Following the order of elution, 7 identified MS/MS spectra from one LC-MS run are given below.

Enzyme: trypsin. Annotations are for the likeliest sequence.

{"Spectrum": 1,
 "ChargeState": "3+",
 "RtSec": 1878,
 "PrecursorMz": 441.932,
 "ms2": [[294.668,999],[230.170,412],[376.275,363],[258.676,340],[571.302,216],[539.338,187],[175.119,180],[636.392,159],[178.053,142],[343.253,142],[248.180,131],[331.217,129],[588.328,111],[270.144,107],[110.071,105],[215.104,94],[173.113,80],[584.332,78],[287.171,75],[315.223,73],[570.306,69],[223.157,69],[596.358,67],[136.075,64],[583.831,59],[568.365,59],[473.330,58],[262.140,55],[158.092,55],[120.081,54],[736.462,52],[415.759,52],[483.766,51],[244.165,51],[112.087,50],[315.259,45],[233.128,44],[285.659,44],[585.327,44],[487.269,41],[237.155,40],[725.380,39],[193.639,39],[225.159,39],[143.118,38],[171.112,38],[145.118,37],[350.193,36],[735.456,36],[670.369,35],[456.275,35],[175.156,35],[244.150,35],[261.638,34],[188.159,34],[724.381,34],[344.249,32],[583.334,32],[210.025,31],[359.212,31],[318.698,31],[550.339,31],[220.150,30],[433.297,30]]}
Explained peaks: 112.087 (imm(R-17)) | 136.075 (imm(Y)) | 193.639 (b1(2+)) | 230.170 (cleaved tag) | 237.155 (b2(2+)) | 294.668 (b3(2+)) | 318.698 (y3(2+)) | 376.275 (y1) | 456.275 (b2-17) | 539.338 (y2) | 571.302 (b3-17) | 588.328 (b3) | 636.392 (y3) | 670.369 (b4-17) | 735.456 (y4) | 736.462 (y4 isotope)
Peptide: [TMT6plex]-RSDVPYK[TMT6plex] at M+1, probability 99%
Intensity explained: 47%
Neutral mass: 1322.774 Da (M+1 peak)

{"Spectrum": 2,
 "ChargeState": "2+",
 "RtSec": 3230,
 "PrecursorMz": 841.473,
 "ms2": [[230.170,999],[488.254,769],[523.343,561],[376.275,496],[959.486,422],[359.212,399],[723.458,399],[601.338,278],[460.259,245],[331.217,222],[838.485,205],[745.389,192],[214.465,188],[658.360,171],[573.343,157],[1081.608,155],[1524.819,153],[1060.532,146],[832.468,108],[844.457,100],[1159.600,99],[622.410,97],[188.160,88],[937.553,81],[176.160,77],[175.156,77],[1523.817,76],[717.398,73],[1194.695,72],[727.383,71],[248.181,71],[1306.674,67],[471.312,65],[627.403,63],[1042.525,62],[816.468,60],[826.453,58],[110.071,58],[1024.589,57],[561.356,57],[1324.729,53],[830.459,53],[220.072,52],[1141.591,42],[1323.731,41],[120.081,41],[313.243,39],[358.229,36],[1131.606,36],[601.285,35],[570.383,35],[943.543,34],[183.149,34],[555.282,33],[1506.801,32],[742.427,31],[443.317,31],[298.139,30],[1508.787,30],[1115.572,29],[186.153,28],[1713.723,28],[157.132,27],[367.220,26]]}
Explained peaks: 120.081 (imm(F)) | 230.170 (cleaved tag) | 331.217 (a1) | 359.212 (b1) | 376.275 (y1) | 460.259 (a2) | 488.254 (b2) | 523.343 (y2) | 573.343 (a3) | 601.338 (b3) | 622.410 (y3) | 658.360 (b4) | 717.398 (a5) | 723.458 (y4) | 727.383 (b5-18) | 745.389 (b5) | 816.468 (a6) | 826.453 (b6-18) | 832.468 (parent-18(2+)) | 838.485 (y5) | 844.457 (b6) | 937.553 (y6) | 959.486 (b7) | 1024.589 (y7) | 1042.525 (b8-18) | 1060.532 (b8) | 1081.608 (y8) | 1131.606 (a9) | 1141.591 (b9-18) | 1159.600 (b9) | 1194.695 (y9) | 1306.674 (b10) | 1323.731 (y10) | 1324.729 (y10 isotope)
Peptide: [TMT6plex]-EEIGSVDTVFK[TMT6plex], probability 99%
Intensity explained: 81%
Neutral mass: 1680.931 Da
Specificity: one end was not made by the enzyme

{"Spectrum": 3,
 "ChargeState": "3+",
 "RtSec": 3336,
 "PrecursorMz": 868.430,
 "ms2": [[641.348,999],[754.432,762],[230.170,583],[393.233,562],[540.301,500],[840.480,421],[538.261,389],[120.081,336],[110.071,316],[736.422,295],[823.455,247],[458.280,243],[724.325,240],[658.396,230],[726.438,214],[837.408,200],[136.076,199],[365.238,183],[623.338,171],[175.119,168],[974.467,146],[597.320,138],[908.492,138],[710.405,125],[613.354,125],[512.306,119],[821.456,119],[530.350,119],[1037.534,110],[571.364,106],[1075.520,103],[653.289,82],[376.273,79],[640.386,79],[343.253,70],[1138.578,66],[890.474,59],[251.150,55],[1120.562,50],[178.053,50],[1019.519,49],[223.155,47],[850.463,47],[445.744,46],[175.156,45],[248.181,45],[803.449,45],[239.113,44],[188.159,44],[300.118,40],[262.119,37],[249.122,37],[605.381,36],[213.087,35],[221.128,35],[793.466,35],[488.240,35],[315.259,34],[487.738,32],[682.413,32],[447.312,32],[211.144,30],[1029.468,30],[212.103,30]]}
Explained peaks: 110.071 (imm(H)) | 120.081 (imm(F)) | 136.076 (imm(Y)) | 175.119 (y1) | 230.170 (cleaved tag) | 315.259 (a1) | 343.253 (b1) | 458.280 (b2) | 487.738 (y8(2+)) | 488.240 (y8(2+) isotope) | 538.261 (y4) | 571.364 (b3) | 640.386 (b4-18) | 653.289 (y5) | 658.396 (b4) | 724.325 (y6) | 793.466 (a5) | 803.449 (b5-18) | 821.456 (b5) | 837.408 (y7) | 890.474 (b6-18) | 908.492 (b6) | 974.467 (y8) | 1019.519 (b7-18) | 1037.534 (b7) | 1075.520 (y9) | 1120.562 (b8-18) | 1138.578 (b8)
Peptide: [TMT6plex]-LDLSYSETFNQTHLADAYER at M+1, probability 98%
Intensity explained: 42%
Neutral mass: 2602.268 Da (M+1 peak)

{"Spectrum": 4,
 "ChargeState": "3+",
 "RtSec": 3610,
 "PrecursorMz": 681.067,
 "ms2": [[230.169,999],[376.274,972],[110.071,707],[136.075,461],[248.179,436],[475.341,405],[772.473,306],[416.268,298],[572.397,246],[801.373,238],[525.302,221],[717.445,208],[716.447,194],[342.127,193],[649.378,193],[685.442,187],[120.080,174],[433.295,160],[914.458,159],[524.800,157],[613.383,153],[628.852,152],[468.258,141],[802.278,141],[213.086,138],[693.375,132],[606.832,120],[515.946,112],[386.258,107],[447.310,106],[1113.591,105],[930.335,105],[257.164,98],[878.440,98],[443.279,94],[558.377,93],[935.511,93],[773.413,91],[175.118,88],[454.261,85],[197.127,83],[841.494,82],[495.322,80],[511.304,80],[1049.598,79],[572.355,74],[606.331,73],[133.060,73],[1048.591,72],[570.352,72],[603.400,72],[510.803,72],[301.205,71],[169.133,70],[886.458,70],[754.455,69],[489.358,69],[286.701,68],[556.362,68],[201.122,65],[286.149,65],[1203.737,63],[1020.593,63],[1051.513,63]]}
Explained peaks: 136.075 (imm(Y)) | 230.169 (cleaved tag) | 286.701 (y3(2+)) | 376.274 (y1) | 468.258 (b6(2+)) | 475.341 (y2) | 524.800 (b7(2+)) | 525.302 (b7(2+) isotope) | 572.397 (y3) | 606.331 (b8(2+)) | 606.832 (b8(2+) isotope) | 716.447 (y5) | 717.445 (y5 isotope) | 935.511 (b6) | 1020.593 (parent(2+)) | 1048.591 (b7) | 1049.598 (b7 isotope)
Peptide: [TMT6plex]-RLESGYLYLGSPVK[TMT6plex] at M+1, probability 99%
Intensity explained: 42%
Neutral mass: 2040.179 Da (M+1 peak)

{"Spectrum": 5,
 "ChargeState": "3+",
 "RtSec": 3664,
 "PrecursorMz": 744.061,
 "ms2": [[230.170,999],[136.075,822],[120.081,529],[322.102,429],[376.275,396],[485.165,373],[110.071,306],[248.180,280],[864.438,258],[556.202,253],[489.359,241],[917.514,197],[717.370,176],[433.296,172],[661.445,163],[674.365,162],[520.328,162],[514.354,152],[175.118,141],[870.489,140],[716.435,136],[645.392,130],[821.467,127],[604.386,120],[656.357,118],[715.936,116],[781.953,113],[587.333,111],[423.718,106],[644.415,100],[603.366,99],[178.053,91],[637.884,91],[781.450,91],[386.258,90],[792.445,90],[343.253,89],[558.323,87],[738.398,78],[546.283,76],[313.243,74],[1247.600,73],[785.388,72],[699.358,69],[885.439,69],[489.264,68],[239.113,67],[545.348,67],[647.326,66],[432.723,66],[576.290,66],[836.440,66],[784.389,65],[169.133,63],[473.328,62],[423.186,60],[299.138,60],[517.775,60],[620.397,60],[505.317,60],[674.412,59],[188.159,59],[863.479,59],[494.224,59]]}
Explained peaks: 110.071 (imm(H)) | 120.081 (imm(F)) | 175.118 (y1) | 230.170 (cleaved tag) | 576.290 (y4) | 587.333 (b4) | 647.326 (y5) | 656.357 (b5-18) | 674.365 (b5) | 784.389 (y6) | 785.388 (y6 isotope) | 870.489 (b7) | 885.439 (y7)
Peptide: [TMT6plex]-VSGNSPVIFDVTHALQC[Carbamidomethyl]R at M+1, probability 90%
Intensity explained: 29%
Neutral mass: 2229.161 Da (M+1 peak)

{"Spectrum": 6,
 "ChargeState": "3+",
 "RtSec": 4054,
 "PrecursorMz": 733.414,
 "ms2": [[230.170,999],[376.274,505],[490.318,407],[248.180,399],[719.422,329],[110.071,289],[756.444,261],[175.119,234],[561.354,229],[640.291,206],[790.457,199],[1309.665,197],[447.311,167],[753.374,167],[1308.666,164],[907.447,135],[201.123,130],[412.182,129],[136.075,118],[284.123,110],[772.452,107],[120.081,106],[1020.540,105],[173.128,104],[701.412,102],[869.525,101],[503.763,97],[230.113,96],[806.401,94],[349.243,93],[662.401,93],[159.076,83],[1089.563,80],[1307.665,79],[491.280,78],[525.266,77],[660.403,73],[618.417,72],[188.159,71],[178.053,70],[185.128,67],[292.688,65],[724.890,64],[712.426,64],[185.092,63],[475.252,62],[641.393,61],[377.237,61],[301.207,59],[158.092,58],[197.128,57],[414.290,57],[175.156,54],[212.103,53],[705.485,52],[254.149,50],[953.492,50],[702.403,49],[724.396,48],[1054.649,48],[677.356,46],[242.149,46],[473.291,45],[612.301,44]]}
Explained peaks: 110.071 (imm(H)) | 230.170 (cleaved tag) | 292.688 (y3(2+)) | 301.207 (b1) | 376.274 (y1) | 414.290 (b2) | 447.311 (y2) | 641.393 (y4) | 712.426 (y5) | 756.444 (b5) | 869.525 (b6)
Peptide: [TMT6plex]-AIINDILAGM[Oxidation]LDAGHAK[TMT6plex] at M+1, probability 90%
Intensity explained: 31%
Neutral mass: 2197.220 Da (M+1 peak)

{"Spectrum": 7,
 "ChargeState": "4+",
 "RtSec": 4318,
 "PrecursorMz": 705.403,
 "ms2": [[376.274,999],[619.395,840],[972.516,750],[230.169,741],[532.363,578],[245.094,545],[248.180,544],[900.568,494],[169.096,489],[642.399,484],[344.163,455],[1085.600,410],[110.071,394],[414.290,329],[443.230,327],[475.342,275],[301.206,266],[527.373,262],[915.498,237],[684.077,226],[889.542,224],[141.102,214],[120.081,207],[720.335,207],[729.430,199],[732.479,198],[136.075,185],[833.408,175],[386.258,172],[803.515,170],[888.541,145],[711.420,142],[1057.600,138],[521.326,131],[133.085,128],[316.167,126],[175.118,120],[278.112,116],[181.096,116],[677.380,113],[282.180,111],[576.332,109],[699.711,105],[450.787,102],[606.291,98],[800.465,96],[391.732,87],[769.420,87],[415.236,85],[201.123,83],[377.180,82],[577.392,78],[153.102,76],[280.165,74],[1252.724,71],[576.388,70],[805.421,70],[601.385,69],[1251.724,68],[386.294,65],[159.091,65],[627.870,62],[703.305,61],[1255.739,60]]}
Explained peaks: 136.075 (imm(Y)) | 141.102 (int PA-28) | 169.096 (int PA) | 201.123 (int LS) | 230.169 (cleaved tag) | 245.094 (int PM[Oxidation]) | 278.112 (int YN) | 282.180 (int IPA) | 301.206 (b1) | 344.163 (int PM[Oxidation]V) | 376.274 (y1) | 377.180 (int VYN) | 386.294 (a2) | 414.290 (b2) | 443.230 (int PM[Oxidation]VV) | 450.787 (y7(2+)) | 475.342 (y2) | 527.373 (b3) | 532.363 (y3) | 601.385 (y4-18) | 606.291 (int PM[Oxidation]VVY) | 619.395 (y4) | 642.399 (b4) | 711.420 (b5-18) | 720.335 (int PM[Oxidation]VVYN) | 729.430 (b5) | 732.479 (y5) | 800.465 (b6) | 803.515 (y6) | 900.568 (y7) | 915.498 (b7) | 972.516 (b8) | 1057.600 (a9) | 1085.600 (b9)
Peptide: [TMT6plex]-AIIDSADGLPM[Oxidation]VVYNIPALSGVK[TMT6plex] at M+1, probability 95%
Intensity explained: 73%
Neutral mass: 2817.583 Da (M+1 peak)